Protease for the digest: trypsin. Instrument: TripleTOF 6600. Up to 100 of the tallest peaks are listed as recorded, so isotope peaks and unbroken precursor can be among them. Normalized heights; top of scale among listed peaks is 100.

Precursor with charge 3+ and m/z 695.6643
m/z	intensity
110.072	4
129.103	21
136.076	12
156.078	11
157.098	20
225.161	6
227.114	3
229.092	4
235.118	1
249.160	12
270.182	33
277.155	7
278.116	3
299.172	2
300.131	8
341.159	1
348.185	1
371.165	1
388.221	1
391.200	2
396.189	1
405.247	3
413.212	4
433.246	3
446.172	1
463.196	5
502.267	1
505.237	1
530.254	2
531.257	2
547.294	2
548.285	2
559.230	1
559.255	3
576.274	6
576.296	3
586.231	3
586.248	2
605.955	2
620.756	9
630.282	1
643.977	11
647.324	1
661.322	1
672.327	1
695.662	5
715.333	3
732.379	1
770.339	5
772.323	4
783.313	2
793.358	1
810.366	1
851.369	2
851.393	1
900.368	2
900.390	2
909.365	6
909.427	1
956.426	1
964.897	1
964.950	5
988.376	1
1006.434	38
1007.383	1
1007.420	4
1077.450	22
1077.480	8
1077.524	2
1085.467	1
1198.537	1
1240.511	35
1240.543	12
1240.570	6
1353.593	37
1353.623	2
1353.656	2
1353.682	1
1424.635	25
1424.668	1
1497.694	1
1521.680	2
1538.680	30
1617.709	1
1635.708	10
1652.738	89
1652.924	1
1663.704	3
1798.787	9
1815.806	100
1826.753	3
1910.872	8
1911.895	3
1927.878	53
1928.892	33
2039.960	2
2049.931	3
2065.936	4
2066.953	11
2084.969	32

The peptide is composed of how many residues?
Peptide length = 18 residues.

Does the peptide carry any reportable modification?
No.

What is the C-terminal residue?
Residue: histidine (H).

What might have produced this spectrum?
GVLYNNAIYAPHWNMNAH, secure, 99%

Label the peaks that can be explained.
  156.078 y1
  227.114 y2
  341.159 y3
  586.248 y5
  772.323 y6
  909.365 y7
  1006.434 y8
  1077.480 y9
  1240.543 y10
  1353.623 y11
  1424.668 y12
  1538.680 y13
  1652.738 y14
  1815.806 y15
  964.950 y16(2+)
  157.098 b2
  270.182 b3
  433.246 b4
  547.294 b5
  661.322 b6
  732.379 b7
  1521.680 y13-17
  1635.708 y14-17
  1798.787 y15-17
  956.426 y16-17(2+)
  530.254 b5-17
  715.333 b7-17
  129.103 a2
  695.662 p(3+)
  229.092 int(NN)
  235.118 int(PH)
  249.160 int(LY-28)
  277.155 int(LY)
  278.116 int(YN)
  299.172 int(NAI)
  300.131 int(NNA)
  391.200 int(LYN)
  463.196 int(YNNA)
  110.072 Imm-H
  136.076 Imm-Y

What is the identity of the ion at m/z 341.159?
m/z 341.159, ion y3, the last 3 residues (NAH), charge 1+.

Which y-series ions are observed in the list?
y1, y2, y3, y5, y6, y7, y8, y9, y10, y11, y12, y13, y14, y15 and y16.

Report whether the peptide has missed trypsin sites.
Zero.